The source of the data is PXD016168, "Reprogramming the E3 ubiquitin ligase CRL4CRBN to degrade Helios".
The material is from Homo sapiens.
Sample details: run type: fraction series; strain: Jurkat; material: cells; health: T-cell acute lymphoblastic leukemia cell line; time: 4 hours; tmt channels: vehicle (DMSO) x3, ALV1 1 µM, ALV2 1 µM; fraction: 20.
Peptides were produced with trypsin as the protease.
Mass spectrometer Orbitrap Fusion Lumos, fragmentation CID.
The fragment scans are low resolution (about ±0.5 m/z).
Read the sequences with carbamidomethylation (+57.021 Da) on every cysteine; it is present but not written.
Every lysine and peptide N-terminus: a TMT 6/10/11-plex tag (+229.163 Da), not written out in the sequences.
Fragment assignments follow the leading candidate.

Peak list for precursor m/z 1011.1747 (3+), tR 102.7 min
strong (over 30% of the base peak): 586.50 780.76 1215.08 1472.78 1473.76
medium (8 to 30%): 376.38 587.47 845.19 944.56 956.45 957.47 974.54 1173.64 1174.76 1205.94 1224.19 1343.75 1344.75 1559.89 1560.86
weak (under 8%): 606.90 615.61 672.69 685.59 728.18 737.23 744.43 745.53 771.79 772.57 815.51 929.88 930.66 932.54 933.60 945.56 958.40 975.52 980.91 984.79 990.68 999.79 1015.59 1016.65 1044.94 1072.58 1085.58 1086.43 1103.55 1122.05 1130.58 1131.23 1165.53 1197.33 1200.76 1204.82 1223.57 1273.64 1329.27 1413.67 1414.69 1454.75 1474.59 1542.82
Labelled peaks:
m/z 376.38: y(1)
m/z 586.50: y(3)
m/z 587.47: y(3) isotope
m/z 685.59: y(4)
m/z 744.43: b(5)
m/z 745.53: b(5) isotope
m/z 780.76: y(13)^2
m/z 815.51: b(6)
m/z 845.19: y(14)^2
m/z 932.54: y(6)
m/z 933.60: y(6) isotope
m/z 944.56: b(7)
m/z 945.56: b(7) isotope
m/z 1015.59: b(8)
m/z 1016.65: b(8) isotope
m/z 1072.58: b(9)
m/z 1130.58: b(21)^2
m/z 1173.64: b(10)
m/z 1174.76: b(10) isotope
m/z 1204.82: y(9)
m/z 1223.57: b(23)^2
m/z 1343.75: b(12)
m/z 1454.75: b(13)-H2O
m/z 1472.78: b(13)
m/z 1473.76: b(13) isotope
m/z 1542.82: y(13)-NH3
m/z 1559.89: y(13)
m/z 1560.86: y(13) isotope
Top candidate: DAAQEAEAGTGLEPGSNSGQCSVPLK, probability 0.99
Modifications: only the fixed ones
Formula: C120[13C]8H209N33[15N]2O47S
Error: +1.7 ppm
Explained intensity: 63%
Bond coverage: 14 of 25
Source protein: Aprataxin (APTX, Q7Z2E3)
Position in protein: 141-166
Protein's organism: Homo sapiens
Precursor neutral mass: 3030.502 Da